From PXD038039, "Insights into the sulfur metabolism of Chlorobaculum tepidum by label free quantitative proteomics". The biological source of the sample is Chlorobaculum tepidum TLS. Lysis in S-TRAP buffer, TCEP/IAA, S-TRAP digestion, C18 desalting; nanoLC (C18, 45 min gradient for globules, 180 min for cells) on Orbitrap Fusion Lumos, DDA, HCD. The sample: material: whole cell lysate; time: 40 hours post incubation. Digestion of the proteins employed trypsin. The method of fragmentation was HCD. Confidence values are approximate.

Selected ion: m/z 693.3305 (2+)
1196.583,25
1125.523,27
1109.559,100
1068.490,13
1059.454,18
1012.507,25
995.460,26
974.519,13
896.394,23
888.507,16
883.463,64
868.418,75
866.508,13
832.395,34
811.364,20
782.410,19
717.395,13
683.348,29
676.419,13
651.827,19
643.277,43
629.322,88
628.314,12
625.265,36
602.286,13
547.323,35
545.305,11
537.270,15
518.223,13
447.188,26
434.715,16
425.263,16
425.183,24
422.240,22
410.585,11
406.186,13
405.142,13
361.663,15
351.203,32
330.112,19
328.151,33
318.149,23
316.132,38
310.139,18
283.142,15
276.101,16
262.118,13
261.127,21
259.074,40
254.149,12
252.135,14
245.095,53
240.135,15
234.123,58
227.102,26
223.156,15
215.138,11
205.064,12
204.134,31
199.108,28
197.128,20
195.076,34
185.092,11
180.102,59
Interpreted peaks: y2 = 204.134, y3 = 351.203, y4 = 422.240, y5 = 537.270, y8 = 868.418, y8++ = 434.715, y10 = 1068.490, y11 = 1125.523, b2 = 261.127, b3 = 318.149, b5 = 518.223, b2-CH4SO = 197.128, b3-CH4SO = 254.149
Peptide: LM(ox)GAEPAYDAFGK - good
Modified residues: oxidation on M2
Intensity explained: 19%
Backbone bonds with an ion: 7 of 12
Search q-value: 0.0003
Protein match: magnesium chelatase (bchH-3, H2VFJ9)
Measured neutral mass: 1384.646 Da
Order not shown by the fragments: L1-M2, A4-E5, P6-Y8, G12-K13